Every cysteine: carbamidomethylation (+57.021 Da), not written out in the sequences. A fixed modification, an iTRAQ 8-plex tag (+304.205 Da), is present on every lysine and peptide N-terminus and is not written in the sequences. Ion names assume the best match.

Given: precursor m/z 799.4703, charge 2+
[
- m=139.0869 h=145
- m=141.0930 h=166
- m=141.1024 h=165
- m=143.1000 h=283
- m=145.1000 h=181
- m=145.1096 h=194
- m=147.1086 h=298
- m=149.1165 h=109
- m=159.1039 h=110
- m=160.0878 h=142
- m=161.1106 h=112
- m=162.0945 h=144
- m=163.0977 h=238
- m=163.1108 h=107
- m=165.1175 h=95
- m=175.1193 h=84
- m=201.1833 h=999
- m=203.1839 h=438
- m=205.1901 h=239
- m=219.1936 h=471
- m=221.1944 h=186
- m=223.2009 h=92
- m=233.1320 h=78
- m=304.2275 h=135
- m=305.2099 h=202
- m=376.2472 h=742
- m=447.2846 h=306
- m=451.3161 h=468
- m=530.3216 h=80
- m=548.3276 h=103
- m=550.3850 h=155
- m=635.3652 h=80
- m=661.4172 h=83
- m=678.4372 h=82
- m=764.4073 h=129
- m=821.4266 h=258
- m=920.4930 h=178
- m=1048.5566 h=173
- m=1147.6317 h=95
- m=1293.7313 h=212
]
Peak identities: y1 +K at 451.3161; y2 +V at 550.3850; y3 +Q at 678.4372; b1 +A at 376.2472; b2 +A at 447.2846; b3 +T at 548.3276; b4 +S at 635.3652; b5 +E at 764.4073; b6 +G at 821.4266; b7 +V at 920.4930; b8 +Q at 1048.5566; b9 +V at 1147.6317; y3-NH3 at 661.4172; b3-H2O at 530.3216; tag ion at 305.2099
Matches:
1. AATSEGVQVK - 99%
Modifications: only the fixed ones; Chemical formula: C55[13C]14H120N18[15N]2O22; Calculated mass: 1596.9296 Da; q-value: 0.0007

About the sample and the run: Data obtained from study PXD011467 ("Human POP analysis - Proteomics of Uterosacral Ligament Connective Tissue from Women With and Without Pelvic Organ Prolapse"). Sample source (organism): Homo sapiens. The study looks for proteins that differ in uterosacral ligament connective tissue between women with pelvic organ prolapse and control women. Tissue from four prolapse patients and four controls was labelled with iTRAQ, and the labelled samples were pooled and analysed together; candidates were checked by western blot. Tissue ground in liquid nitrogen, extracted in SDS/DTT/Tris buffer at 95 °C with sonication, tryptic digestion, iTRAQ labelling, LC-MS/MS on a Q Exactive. Sample conditions: material: uterosacral ligament connective tissue. The enzyme used for digestion was trypsin. Recorded on Q Exactive.